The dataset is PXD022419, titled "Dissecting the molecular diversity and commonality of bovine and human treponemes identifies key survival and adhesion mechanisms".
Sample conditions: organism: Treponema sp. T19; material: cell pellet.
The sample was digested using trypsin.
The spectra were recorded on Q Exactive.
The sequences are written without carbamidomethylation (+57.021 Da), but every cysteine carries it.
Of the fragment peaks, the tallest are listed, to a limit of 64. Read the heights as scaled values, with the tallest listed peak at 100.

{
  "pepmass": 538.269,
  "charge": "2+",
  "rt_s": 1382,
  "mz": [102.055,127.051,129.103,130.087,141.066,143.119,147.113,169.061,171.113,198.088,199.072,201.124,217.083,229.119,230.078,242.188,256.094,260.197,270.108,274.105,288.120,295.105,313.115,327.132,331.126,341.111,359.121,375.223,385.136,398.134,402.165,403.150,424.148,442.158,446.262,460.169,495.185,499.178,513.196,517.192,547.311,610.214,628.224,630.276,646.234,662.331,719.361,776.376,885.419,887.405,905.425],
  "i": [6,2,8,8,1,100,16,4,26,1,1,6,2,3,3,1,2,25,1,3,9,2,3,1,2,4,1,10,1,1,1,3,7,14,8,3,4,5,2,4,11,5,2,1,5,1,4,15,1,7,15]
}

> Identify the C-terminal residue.
K, lysine.

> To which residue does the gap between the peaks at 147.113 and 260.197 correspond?
The distance between the peaks is 113.084, which fits the residue mass of leucine or isoleucine (L/I), 113.084.

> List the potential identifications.
AVEGGDTADIK
Reliability: very strong

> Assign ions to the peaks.
y_1 147.11
y_2 260.20
y_3 375.22
y_4 446.26
y_5 547.31
y_6 662.33
y_7 719.36
y_8 776.38
y_9 905.43
b_2 171.11
b_7 630.28
y_1-H2O 129.10
y_1-NH3 130.09
y_2-H2O 242.19
y_9-H2O 887.41
a_2 143.12
DT-H2O internal 199.07
VE-CO internal 201.12
DT internal 217.08
VE internal 229.12
GGD internal 230.08
GDT-H2O internal 256.09
DTA-H2O internal 270.11
GDT internal 274.11
DTA internal 288.12
GGDT internal 331.13
EGGD internal 359.12
DTAD internal 403.15
imm. E 102.06

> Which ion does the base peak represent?
Assignment for m/z 143.119: a_2, i.e. the first 2 residues (AV), charge 1+, minus CO.

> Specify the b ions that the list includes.
b2 and b7.

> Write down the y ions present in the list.
y1, y2, y3, y4, y5, y6, y7, y8 and y9.

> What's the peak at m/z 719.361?
The annotation at m/z 719.361 is y_7, which stands for the last 7 residues (GDTADIK), charge 1+.